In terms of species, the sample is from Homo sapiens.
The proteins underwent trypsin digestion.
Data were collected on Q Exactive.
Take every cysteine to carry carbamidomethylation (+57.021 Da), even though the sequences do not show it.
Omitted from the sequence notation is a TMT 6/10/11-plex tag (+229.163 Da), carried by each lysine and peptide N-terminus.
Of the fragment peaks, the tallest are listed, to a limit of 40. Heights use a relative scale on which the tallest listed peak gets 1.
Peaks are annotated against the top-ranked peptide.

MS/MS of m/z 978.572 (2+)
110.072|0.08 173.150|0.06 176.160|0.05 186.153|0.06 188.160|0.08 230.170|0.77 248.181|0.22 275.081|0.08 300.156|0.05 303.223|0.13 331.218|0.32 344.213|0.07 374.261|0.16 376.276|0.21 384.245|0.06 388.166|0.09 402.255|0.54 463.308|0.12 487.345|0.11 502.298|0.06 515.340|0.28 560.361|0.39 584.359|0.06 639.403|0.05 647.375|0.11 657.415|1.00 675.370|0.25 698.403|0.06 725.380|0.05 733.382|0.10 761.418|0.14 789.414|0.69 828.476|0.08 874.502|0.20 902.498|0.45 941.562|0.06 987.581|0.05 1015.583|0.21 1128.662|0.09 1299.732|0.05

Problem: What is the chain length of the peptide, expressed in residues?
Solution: A total of 14 residues.

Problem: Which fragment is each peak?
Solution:
376.276 y1 +K
463.308 y2 +S
560.361 y3 +P
657.415 y4 +P
828.476 y6 +GN
941.562 y7 +L
331.218 b1 +T
402.255 b2 +A
515.340 b3 +I
675.370 b4 +C
789.414 b5 +N
902.498 b6 +L
1015.583 b7 +I
1128.662 b8 +L
1299.732 b10 +GN
639.403 y4-H2O
384.245 b2-H2O
303.223 a1
374.261 a2
487.345 a3
647.375 a4
761.418 a5
874.502 a6
987.581 a7
275.081 int(CN)
388.166 int(ICN)
230.170 intact tag

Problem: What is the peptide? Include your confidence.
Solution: TAICNLILGNPPSK [99%]